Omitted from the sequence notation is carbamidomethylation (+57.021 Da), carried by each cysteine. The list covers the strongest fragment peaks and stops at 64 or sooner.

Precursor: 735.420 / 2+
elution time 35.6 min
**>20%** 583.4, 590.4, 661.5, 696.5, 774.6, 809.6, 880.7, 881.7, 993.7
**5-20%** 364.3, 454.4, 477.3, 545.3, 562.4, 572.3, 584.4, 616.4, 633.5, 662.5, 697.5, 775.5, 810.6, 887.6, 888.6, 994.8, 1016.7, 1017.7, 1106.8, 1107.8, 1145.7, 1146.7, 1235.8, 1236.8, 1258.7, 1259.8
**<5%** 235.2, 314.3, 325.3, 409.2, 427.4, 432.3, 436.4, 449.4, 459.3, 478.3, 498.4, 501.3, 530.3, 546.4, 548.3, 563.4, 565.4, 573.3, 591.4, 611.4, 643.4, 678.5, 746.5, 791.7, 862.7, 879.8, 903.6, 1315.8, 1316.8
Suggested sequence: YAELLAIIEELGK(+8.01) [0.99]
Modified residues: a heavy SILAC label on K13; Theoretical neutral mass: 1468.8268 Da; Matched intensity: 92%; Bonds covered: 11 of 12; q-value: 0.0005; Source protein: Cyclin-dependent kinase 2-associated protein 1 (Cdk2ap1, O35207); Protein's organism: Mus musculus; Precursor neutral mass: 1468.825 Da; Order not fixed by the main ion series: Y1-A2
Annotation:
  880.7 y8
  809.6 y7
  696.5 y6
  993.7 y9
  583.4 y5
  881.7 y8 M+1
  661.5 b6
  774.6 b7
  590.4 b5
  1258.7 b11
  477.3 b4
  810.6 y7 M+1
  887.6 b8
  994.8 y9 M+1
  1259.8 b11 M+1
  697.5 y6 M+1
  454.4 y4
  1106.8 y10
  775.5 b7 M+1
  364.3 b3
  1016.7 b9
  662.5 b6 M+1
  1235.8 y11
  562.4 a5
  888.6 b8 M+1
  1145.7 b10
  572.3 b5-18
  1236.8 y11 M+1
  584.4 y5 M+1
  1107.8 y10 M+1
  1146.7 b10 M+1
  633.5 a6
  1315.8 b12
  643.4 b6-18
  591.4 b5 M+1
  235.2 b2
  565.4 y5-18
  1316.8 b12 M+1
  325.3 y3
  436.4 y4-18
  478.3 b4 M+1
  678.5 y6-18
  449.4 a4
  862.7 y8-18
  459.3 b4-18
  791.7 y7-18
  573.3 b5-18 M+1
  746.5 a7

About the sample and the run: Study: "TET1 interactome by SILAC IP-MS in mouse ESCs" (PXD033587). This one is from Mus musculus. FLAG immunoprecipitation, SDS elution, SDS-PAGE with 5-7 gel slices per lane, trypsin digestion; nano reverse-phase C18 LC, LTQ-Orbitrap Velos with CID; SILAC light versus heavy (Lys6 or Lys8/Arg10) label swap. Experimental condition: material: embryonic stem cells; silac mix: empty vector IP (light) vs Tet1 FLAG IP (heavy). Enzyme used for proteolysis: trypsin. Run on LTQ Orbitrap Velos, fragmented with CID. Fragment m/z values are accurate only to about 0.5.